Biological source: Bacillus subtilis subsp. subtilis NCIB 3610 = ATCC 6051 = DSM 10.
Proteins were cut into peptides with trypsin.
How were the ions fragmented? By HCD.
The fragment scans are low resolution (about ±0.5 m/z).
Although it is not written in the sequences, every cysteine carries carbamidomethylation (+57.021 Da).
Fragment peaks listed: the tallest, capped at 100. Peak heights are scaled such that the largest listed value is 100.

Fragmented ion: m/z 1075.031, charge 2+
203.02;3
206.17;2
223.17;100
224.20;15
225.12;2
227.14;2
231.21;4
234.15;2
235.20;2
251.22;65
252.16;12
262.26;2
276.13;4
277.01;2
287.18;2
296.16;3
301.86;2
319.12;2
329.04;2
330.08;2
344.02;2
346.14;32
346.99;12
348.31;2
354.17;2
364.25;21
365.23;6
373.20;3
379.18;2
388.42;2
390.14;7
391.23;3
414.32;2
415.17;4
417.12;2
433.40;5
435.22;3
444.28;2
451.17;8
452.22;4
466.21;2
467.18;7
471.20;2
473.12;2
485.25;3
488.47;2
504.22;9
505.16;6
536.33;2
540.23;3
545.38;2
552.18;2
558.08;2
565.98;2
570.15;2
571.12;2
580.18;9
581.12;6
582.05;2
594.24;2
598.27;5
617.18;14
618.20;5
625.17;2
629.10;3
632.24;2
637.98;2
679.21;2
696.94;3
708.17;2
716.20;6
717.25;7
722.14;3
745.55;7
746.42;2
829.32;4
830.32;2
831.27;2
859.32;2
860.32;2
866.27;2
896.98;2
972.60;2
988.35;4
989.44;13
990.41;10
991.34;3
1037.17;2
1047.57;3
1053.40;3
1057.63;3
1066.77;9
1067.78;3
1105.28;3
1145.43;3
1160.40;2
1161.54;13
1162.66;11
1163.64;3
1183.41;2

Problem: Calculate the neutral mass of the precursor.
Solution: (m/z − 1.00728) × 2 = 2148.047 Da.

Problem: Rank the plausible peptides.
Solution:
  HIISFFNEGDCLVLNNTR (confidence 0.99)

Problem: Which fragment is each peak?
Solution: 223.17 a2, 251.22 b2, 276.13 y2, 346.14 b3-H2O, 364.25 b3, 365.23 b3 M+1, 373.20 y3-NH3, 390.14 y3, 451.17 b4, 504.22 y4, 580.18 b5-H2O, 598.27 b5, 617.18 y5, 618.20 y5 M+1, 745.55 b6, 746.42 b6 M+1, 829.32 y7, 830.32 y7 M+1, 988.35 b8, 989.44 y8, 990.41 y8 M+1, 1161.54 y10, 1162.66 y10 M+1

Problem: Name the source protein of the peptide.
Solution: S-adenosylmethionine:tRNA ribosyltransferase-isomerase (queA, O32054), residues 45 to 62.

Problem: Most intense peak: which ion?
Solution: The peak at m/z 223.17 belongs to a2, i.e. the first 2 residues (HI), charge 1+, minus CO.